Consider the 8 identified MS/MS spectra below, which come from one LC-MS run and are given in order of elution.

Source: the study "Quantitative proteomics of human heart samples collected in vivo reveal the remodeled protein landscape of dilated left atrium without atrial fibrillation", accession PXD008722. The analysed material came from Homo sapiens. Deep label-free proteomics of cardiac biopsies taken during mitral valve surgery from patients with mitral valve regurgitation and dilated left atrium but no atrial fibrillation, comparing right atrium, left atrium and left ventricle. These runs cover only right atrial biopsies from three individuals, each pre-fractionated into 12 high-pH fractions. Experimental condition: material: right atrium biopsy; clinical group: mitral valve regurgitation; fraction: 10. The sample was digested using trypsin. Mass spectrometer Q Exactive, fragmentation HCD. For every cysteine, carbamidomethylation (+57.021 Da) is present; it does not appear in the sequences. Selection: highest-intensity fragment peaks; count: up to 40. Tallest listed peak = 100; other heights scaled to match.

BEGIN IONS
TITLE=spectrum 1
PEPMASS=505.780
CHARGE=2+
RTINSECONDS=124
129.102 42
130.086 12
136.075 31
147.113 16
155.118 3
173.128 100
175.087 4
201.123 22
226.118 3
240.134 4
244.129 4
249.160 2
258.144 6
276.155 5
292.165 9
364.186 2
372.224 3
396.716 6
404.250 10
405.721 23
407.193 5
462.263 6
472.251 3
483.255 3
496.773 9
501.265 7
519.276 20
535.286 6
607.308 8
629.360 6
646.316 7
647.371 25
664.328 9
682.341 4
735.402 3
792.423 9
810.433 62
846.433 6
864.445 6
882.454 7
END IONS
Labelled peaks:
mz,ion
147.113,y1 +K
276.155,y2 +E
404.250,y3 +K
519.276,y4 +D
647.371,y5 +K
810.433,y6 +Y
405.721,y6(2+)
462.263,y7(2+) +L
201.123,b2 +SL
364.186,b3 +Y
607.308,b5 +KD
735.402,b6 +K
864.445,b7 +E
129.102,y1-H2O
130.086,y1-NH3
258.144,y2-H2O
501.265,y4-H2O
629.360,y5-H2O
792.423,y6-H2O
396.716,y6-H2O(2+)
846.433,b7-H2O
173.128,a2
496.773,prec-H2O(2+)
244.129,internal KD
292.165,internal YK
372.224,internal KDK
407.193,internal YKD
535.286,internal YKDK
136.075,immonium Y
Likeliest peptide: SLYKDKEK [0.99]
Calculated mass: 1009.5444 Da
Residues whose order the peaks leave open: none

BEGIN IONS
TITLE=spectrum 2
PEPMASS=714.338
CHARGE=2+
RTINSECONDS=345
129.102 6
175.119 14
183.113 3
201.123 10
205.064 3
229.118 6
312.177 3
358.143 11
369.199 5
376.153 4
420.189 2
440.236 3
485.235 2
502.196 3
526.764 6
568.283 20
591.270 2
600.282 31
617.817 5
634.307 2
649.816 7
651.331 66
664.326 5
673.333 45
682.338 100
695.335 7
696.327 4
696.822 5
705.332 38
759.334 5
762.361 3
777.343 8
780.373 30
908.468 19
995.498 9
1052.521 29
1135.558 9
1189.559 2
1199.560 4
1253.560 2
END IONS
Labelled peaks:
mz,ion
175.119,y1 +R
312.177,y2 +H
369.199,y3 +G
440.236,y4 +A
651.331,y6 +PN
780.373,y7 +E
908.468,y8 +K
995.498,y9 +S
1052.521,y10 +G
526.764,y10(2+)
1199.560,y11 +M[Oxidation]
600.282,y11(2+)
649.816,y12(2+) +V
229.118,b2 +EV
376.153,b3 +M[Oxidation]
777.343,b7
1253.560,b12
634.307,y6-NH3
762.361,y7-H2O
1135.558,y11-CH4SO
568.283,y11-CH4SO(2+)
617.817,y12-CH4SO(2+)
358.143,b3-H2O
502.196,b5-H2O
759.334,b7-H2O
1189.559,b12-CH4SO
201.123,a2
682.338,prec-CH4SO(2+)
705.332,prec-H2O(2+)
205.064,internal M[Oxidation]G
420.189,internal M[Oxidation]GSK
Likeliest peptide: EVM[Oxidation]GSKEPNAGHR [0.99]
Calculated mass: 1426.6623 Da
Residues whose order the peaks leave open: P8-N9

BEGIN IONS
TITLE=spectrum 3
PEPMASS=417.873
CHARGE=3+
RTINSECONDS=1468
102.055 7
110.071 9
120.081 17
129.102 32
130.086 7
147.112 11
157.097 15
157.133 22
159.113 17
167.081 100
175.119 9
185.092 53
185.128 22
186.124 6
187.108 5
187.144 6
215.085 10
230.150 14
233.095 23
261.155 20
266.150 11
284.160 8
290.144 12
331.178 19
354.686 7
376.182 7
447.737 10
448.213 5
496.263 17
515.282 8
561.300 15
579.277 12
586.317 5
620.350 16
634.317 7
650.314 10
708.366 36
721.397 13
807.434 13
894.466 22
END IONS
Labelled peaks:
mz,ion
147.112,y1 +K
261.155,y2 +N
376.182,y3 +D
561.300,y5 +GK
708.366,y6 +F
354.686,y6(2+)
807.434,y7 +V
894.466,y8 +S
447.737,y8(2+)
496.263,y9(2+) +P
331.178,y9(3+)
129.102,y1-H2O
130.086,y1-NH3
102.055,a1
233.095,a2
266.150,internal PSV-H2O
284.160,internal PSV
120.081,immonium F
Likeliest peptide: EMPSVFGKDNK [0.99]
Calculated mass: 1250.5965 Da
Residues whose order the peaks leave open: E1-M2, G7-K8

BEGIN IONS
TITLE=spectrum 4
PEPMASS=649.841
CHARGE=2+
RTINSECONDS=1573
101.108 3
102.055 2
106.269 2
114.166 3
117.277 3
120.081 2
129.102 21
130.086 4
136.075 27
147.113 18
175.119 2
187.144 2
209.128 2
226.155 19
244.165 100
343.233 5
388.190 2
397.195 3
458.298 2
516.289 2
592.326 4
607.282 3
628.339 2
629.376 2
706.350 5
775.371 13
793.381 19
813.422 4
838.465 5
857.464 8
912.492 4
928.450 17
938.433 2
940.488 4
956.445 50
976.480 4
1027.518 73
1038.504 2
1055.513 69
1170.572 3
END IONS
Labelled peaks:
mz,ion
147.113,y1 +K
244.165,y2 +P
343.233,y3 +V
592.326,y10(2+)
607.282,b5
706.350,b6 +V
793.381,b7 +S
397.195,b7(2+)
956.445,b8 +Y
1055.513,b9 +V
129.102,y1-H2O
130.086,y1-NH3
226.155,y2-H2O
775.371,b7-H2O
388.190,b7-H2O(2+)
938.433,b8-H2O
928.450,a8
1027.518,a9
101.108,immonium K
136.075,immonium Y
Likeliest peptide: DRTYAVSYVPK [0.99]
Calculated mass: 1297.6667 Da
Residues whose order the peaks leave open: R2-A5

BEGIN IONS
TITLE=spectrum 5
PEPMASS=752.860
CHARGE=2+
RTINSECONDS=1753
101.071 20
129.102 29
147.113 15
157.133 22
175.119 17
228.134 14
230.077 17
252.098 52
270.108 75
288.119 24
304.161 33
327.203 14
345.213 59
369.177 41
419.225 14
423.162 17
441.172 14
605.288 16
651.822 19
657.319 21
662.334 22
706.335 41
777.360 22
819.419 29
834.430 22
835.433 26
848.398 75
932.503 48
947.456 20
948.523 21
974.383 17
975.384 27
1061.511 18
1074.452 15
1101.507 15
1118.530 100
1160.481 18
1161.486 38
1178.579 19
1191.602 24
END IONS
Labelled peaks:
mz,ion
147.113,y1 +K
345.213,y3 +PT
662.334,y6 +STE
777.360,y7 +D
848.398,y8 +A
1061.511,y10 +NV
1118.530,y11 +G
288.119,b3 +[Acetyl]-ASS
657.319,b7
129.102,y1-H2O
327.203,y3-H2O
1101.507,y11-NH3
270.108,b3-H2O
369.177,b4-H2O
Likeliest peptide: [Acetyl]-ASSVGNVADSTEPTK [0.99]
Calculated mass: 1503.7053 Da
Residues whose order the peaks leave open: A1-S3, N6-V7, S10-E12, P13-T14

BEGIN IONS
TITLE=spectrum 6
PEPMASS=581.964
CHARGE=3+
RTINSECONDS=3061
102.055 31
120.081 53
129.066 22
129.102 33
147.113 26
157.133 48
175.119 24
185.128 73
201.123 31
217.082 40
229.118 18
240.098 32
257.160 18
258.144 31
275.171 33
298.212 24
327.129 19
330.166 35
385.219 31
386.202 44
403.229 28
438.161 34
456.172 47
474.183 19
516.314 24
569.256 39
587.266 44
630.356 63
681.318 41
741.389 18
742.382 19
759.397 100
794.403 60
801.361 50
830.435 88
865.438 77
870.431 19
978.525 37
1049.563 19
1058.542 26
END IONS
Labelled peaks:
mz,ion
147.113,y1 +K
275.171,y2 +Q
403.229,y3 +Q
516.314,y4 +I
630.356,y5 +N
759.397,y6 +E
830.435,y7 +A
1058.542,y9 +DL
474.183,b4
587.266,b5 +L
801.361,b7 +VD
129.102,y1-H2O
257.160,y2-H2O
258.144,y2-NH3
385.219,y3-H2O
386.202,y3-NH3
741.389,y6-H2O
240.098,b2-H2O
327.129,b3-H2O
456.172,b4-H2O
569.256,b5-H2O
102.055,a1
157.133,internal LA-CO
185.128,internal LA
201.123,internal DL-CO
217.082,internal SE
229.118,internal DL
330.166,internal SEL
Likeliest peptide: EQSELVDLAENIQQK [0.99]
Calculated mass: 1742.8687 Da
Residues whose order the peaks leave open: E1-E4

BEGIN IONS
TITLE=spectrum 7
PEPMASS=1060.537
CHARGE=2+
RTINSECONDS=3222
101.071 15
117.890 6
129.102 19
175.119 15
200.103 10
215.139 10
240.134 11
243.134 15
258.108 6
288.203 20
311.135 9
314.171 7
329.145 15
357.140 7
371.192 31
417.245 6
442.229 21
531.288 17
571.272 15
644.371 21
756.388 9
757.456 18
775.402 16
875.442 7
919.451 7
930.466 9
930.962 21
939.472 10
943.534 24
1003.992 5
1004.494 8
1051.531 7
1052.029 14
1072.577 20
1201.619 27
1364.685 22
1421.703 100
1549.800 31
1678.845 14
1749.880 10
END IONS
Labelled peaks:
mz,ion
175.119,y1 +R
288.203,y2 +I
417.245,y3 +E
531.288,y4 +N
644.371,y5 +L
757.456,y6 +L
943.534,y7 +W
1072.577,y8 +E
1201.619,y9 +E
1364.685,y10 +Y
1421.703,y11 +G
1549.800,y12 +K
775.402,y12(2+)
1678.845,y13 +E
1749.880,y14 +A
875.442,y14(2+)
939.472,y15(2+) +Q
1003.992,y16(2+) +E
243.134,b2 +LE
371.192,b3 +Q
442.229,b4 +A
571.272,b5 +E
756.388,b7 +KG
919.451,b8 +Y
930.466,y15-H2O(2+)
930.962,y15-NH3(2+)
215.139,a2
1051.531,prec-H2O(2+)
1052.029,prec-NH3(2+)
200.103,internal QA
258.108,internal EQ
311.135,internal EQA-H2O
329.145,internal EQA
101.071,immonium Q
1004.494,y16(2+) isotope
Likeliest peptide: LEQAEKGYEEWLLNEIR [0.99]
Calculated mass: 2119.0586 Da
Residues whose order the peaks leave open: none

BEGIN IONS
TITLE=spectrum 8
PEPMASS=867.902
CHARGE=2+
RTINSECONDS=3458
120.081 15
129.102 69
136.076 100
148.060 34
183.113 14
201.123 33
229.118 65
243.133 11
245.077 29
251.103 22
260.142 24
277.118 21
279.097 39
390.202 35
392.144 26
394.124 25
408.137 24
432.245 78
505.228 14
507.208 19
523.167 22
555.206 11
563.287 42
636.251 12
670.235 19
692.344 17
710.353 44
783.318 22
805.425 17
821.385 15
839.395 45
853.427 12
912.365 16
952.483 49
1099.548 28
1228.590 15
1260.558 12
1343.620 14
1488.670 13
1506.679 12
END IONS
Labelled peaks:
mz,ion
148.060,y1 +E
432.245,y4 +KGV
563.287,y5 +M
710.353,y6 +F
839.395,y7 +E
952.483,y8 +L
1099.548,y9 +F
1228.590,y10 +E
1343.620,y11 +D
1506.679,y12 +Y
229.118,b2 +ID
507.208,b4 +YD
636.251,b5 +E
783.318,b6 +F
1488.670,b12
692.344,y6-H2O
821.385,y7-H2O
201.123,a2
243.133,internal LE
245.077,internal DE
251.103,internal DY-CO
260.142,internal MK
277.118,internal EF
279.097,internal DY
390.202,internal EFL
392.144,internal DEF
394.124,internal DYD
408.137,internal YDE
505.228,internal DEFL
523.167,internal DYDE
555.206,internal YDEF
120.081,immonium F
136.076,immonium Y
Likeliest peptide: IDYDEFLEFMKGVE [0.99]
Calculated mass: 1733.7858 Da
Residues whose order the peaks leave open: I1-D2, K11-G12